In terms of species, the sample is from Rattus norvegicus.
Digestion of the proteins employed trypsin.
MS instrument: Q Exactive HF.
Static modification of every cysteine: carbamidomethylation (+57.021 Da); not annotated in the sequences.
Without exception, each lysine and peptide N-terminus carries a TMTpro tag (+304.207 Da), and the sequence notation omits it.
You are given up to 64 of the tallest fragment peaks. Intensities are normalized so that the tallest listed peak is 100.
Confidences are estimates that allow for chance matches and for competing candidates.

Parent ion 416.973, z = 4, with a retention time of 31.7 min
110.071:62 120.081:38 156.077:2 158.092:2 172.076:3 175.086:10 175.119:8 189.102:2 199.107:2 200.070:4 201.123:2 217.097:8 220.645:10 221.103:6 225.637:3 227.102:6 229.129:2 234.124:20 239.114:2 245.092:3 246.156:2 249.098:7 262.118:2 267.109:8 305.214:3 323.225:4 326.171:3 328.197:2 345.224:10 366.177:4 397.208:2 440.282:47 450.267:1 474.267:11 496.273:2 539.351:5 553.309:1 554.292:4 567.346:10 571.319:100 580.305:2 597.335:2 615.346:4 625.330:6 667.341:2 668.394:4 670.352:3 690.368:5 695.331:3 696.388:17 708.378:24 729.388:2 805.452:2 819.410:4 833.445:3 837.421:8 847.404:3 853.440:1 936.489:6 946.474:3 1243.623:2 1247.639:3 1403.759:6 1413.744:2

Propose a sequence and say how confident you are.
NFYVEHPEVAR
P(correct): 0.99

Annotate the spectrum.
{"imm(H)": 110.07, "imm(F)": 120.08, "y1-17": 158.09, "y1": 175.12, "int(PE-28)": 199.11, "int(PE)": 227.10, "y2-17": 229.13, "int(EH-28)": 239.11, "y2": 246.16, "int(EH-18)": 249.10, "int(EH)": 267.11, "intact tag": 305.21, "int(PEV)": 326.17, "y3-17": 328.20, "y3": 345.22, "int(VEH)": 366.18, "int(PEVA)": 397.21, "y4": 474.27, "y5-18": 553.31, "y5-17": 554.29, "y5": 571.32, "y6-18": 690.37, "y6": 708.38, "b3": 729.39, "y7-18": 819.41, "y7": 837.42, "y8": 936.49}

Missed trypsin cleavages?
No, none.

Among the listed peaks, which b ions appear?
b3.

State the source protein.
RNA helicase (Ddx17, A6HSS3), residues 54 to 64.

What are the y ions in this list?
y1, y2, y3, y4, y5, y6, y7 and y8.